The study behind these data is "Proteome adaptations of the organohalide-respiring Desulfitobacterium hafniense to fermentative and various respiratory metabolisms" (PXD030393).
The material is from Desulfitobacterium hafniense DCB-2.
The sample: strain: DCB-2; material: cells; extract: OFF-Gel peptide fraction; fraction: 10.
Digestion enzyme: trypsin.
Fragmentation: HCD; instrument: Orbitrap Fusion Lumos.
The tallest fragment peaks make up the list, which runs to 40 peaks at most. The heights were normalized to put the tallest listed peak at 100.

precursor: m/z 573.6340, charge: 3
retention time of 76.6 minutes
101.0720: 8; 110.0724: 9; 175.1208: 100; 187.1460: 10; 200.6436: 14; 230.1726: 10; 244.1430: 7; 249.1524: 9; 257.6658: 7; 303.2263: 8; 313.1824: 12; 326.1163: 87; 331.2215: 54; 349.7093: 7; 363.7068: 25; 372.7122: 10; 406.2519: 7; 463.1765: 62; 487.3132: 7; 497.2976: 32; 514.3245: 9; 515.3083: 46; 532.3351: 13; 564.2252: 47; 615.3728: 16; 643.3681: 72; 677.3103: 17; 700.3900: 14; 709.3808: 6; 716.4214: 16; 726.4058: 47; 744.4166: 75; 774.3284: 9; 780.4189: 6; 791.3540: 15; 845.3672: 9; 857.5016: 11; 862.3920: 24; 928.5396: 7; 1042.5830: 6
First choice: [TMT6plex]-TPSQTLANLTHC[Trioxidation]R (confidence 90%)
Mods: a TMT 6/10/11-plex tag on the N-terminus and trioxidation on C12
Molecular formula: C67[13C]4H120N21[15N]O25S
Calculated monoisotopic mass: 1717.8620 Da
Intensity explained: 83%
Bonds covered: 11 of 12
Assigned peaks:
101.0720: 8 (imm Q); 110.0724: 9 (imm H); 175.1208: 100 (y1); 187.1460: 10 (?); 200.6436: 14 (?); 230.1726: 10 (whole tag); 244.1430: 7 (?); 249.1524: 9 (?); 257.6658: 7 (?); 303.2263: 8 (a1); 313.1824: 12 (?); 326.1163: 87 (y2); 331.2215: 54 (b1); 349.7093: 7 (?); 363.7068: 25 (?); 372.7122: 10 (?); 406.2519: 7 (?); 463.1765: 62 (y3); 487.3132: 7 (a3); 497.2976: 32 (b3-18); 514.3245: 9 (?); 515.3083: 46 (b3); 532.3351: 13 (?); 564.2252: 47 (y4); 615.3728: 16 (a4); 643.3681: 72 (b4); 677.3103: 17 (y5); 700.3900: 14 (?); 709.3808: 6 (?); 716.4214: 16 (a5); 726.4058: 47 (b5-18); 744.4166: 75 (b5); 774.3284: 9 (y6-17); 780.4189: 6 (?); 791.3540: 15 (y6); 845.3672: 9 (y7-17); 857.5016: 11 (b6); 862.3920: 24 (y7); 928.5396: 7 (b7); 1042.5830: 6 (b8)